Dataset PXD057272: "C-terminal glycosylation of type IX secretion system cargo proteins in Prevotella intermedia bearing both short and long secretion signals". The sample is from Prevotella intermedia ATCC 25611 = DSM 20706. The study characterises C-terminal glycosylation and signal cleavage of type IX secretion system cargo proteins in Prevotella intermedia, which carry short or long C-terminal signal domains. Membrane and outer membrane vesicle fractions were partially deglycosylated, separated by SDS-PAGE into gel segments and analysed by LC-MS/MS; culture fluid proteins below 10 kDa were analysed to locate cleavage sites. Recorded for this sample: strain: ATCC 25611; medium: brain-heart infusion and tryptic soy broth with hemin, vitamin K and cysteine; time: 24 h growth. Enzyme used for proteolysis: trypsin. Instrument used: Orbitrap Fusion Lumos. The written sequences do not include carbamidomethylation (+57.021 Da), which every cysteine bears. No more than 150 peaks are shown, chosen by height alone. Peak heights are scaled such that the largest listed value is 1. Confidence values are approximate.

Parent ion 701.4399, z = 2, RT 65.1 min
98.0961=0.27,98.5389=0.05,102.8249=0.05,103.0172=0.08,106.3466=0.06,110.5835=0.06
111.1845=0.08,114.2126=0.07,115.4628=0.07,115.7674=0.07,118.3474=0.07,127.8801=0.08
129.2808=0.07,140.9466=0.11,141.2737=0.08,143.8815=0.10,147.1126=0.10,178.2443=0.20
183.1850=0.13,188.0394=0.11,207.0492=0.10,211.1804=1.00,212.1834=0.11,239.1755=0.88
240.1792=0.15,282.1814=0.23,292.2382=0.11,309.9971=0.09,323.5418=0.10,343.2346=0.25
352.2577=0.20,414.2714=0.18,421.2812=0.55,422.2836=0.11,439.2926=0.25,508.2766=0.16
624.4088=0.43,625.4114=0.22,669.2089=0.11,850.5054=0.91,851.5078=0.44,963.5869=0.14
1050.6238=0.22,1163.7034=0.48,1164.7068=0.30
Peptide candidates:
* (+26)-IVLSLPEPLAPVK (confidence 0.85)
* none of these (confidence 0.15)
Calculated mass: 1400.8643 Da; Precursor mass error: +0.7 ppm; Matched intensity: 76%; Bond coverage: 8 of 12; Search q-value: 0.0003; Source protein: Glycine--tRNA ligase (glyQS, A0A2G8IB27); Residues: 400-412
Peak annotations: 147.1126 [y1], 211.1804 [a2], 212.1834 [a2 isotope], 239.1755 [b2], 240.1792 [b2 isotope], 282.1814 [int. PLA], 343.2346 [y3], 352.2577 [b3], 414.2714 [y4], 421.2812 [b4-H2O], 422.2836 [b4-H2O isotope], 439.2926 [b4], 508.2766 [int. PEPLA], 624.4088 [y6], 625.4114 [y6 isotope], 850.5054 [y8], 851.5078 [y8 isotope], 963.5869 [y9], 1050.6238 [y10], 1163.7034 [y11], 1164.7068 [y11 isotope]